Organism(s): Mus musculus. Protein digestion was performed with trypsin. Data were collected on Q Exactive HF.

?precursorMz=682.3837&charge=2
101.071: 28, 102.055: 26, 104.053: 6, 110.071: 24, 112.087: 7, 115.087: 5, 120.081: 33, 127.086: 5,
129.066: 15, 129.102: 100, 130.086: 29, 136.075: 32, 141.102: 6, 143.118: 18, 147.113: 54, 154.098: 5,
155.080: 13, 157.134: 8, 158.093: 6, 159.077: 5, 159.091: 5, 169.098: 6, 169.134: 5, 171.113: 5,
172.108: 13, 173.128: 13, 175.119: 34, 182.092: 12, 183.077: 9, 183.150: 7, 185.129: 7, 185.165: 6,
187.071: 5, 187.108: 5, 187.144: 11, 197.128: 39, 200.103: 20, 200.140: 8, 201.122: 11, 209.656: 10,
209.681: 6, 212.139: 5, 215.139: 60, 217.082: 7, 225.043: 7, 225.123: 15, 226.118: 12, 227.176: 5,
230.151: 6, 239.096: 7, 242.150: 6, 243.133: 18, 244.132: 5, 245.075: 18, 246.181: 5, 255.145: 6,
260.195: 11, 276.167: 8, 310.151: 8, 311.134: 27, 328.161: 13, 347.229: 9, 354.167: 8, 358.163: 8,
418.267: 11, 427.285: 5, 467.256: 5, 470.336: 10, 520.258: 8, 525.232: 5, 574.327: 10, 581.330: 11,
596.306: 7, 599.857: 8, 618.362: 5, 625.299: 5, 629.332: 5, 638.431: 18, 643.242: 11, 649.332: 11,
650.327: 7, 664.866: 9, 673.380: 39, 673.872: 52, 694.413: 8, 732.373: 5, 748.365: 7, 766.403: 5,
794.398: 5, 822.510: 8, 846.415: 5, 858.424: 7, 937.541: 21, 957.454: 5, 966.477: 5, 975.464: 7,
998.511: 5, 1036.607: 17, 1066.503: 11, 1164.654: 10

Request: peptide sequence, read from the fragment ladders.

Precursor m/z = 682.3837, charge = 2+, neutral mass = 1362.753 Da.

Reading from the C-terminal end, the y series starts at water plus a proton (19.018):
y1 147.113: +128.095 = K
y2 260.195: +113.082 = L/I
y3 347.229: +87.034 = S
y4 418.267: +71.038 = A
y5 581.330: +163.063 = Y
y6 694.413: +113.083 = L/I
y7 822.510: +128.097 = K
y8 937.541: +115.031 = D
y9 1036.607: +99.066 = V
y10 1164.654: +128.047 = Q
From: last y ion; to: whole peptide (MH+); difference: 199.11 = a gap that may be A + Q (this step gives no order)

b ions in order from the N-terminus, measured from a proton (1.007):
b2 200.103: +199.096 = a gap that may be A + Q (this step gives no order)
b3 328.161: +128.058 = Q

That gives [199.096]QVDKLYASLK; these steps do not settle the rest. L is written for L/I.

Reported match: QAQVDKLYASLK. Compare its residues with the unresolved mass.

199.096 = QA (calculated 199.096)
The whole peptide comes to 1362.751 Da, against 1362.753 measured.

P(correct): 0.99
Ion assignments:
mz,ion
101.071,a1
129.102,y1-18
130.086,y1-17
136.075,immonium Y
147.113,y1
172.108,a2
182.092,b2-18
183.077,b2-17
200.103,b2
260.195,y2
310.151,b3-18
311.134,b3-17
328.161,b3
347.229,y3
418.267,y4
525.232,b5-17
574.327,y10-17^2+
581.330,y5
618.362,y11^2+
673.380,precursor-18^2+
673.872,precursor-17^2+
694.413,y6
766.403,b7-17
822.510,y7
937.541,y8
1036.607,y9
1164.654,y10